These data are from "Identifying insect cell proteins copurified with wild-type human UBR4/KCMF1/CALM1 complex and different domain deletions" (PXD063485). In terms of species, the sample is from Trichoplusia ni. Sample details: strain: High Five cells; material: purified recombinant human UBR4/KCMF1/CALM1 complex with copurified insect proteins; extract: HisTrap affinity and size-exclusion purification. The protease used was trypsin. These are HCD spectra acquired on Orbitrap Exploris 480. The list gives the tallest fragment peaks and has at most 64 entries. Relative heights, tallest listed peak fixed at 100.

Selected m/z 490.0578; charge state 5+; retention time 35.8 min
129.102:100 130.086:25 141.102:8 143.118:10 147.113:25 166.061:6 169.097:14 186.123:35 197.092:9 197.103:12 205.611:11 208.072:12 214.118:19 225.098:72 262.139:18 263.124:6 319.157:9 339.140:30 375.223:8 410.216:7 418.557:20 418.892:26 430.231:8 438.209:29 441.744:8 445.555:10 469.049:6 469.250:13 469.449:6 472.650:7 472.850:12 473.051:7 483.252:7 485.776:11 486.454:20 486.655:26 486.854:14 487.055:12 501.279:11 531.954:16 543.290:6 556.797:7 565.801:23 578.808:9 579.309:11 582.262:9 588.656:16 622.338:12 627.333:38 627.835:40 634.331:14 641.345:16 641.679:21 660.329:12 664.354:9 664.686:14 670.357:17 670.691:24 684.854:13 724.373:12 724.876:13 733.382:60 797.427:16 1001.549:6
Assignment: SHNVSGTGIKPTHEYARHVLDK, 99%
PTMs: none
Error: +0.5 ppm
Intensity explained: 71%
Cleavages seen: 16 of 21
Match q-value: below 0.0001
Measured neutral mass: 2445.253 Da
Residues whose order the peaks leave open: G8-I9, Y15-V19
Assignments: y1-H2O 129.102; y1-NH3 130.086; y1 147.113; int. NV-CO 186.123; a2 197.103; int. NV 214.118; b2 225.098; y2 262.139; b5^2 263.124; b3 339.140; y3 375.223; a4 410.216; b4 438.209; y21^5 472.650; y21^5 M+1 472.850; y21^5 M+2 473.051; parent-H2O^5 486.454; parent-NH3^5 486.655; parent-NH3^5 M+1 486.854; parent-NH3^5 M+2 487.055; y8^2 501.279; y13^3 531.954; y9-H2O^2 556.797; y9^2 565.801; b6 582.262; y15^3 588.656; y16^3 622.338; y10^2 634.331; y17^3 641.345; y17^3 M+1 641.679; y18^3 670.357; y18^3 M+1 670.691; y11^2 684.854; y12-H2O^2 724.373; y12-H2O^2 M+1 724.876; y12^2 733.382; y13^2 797.427; y8 1001.549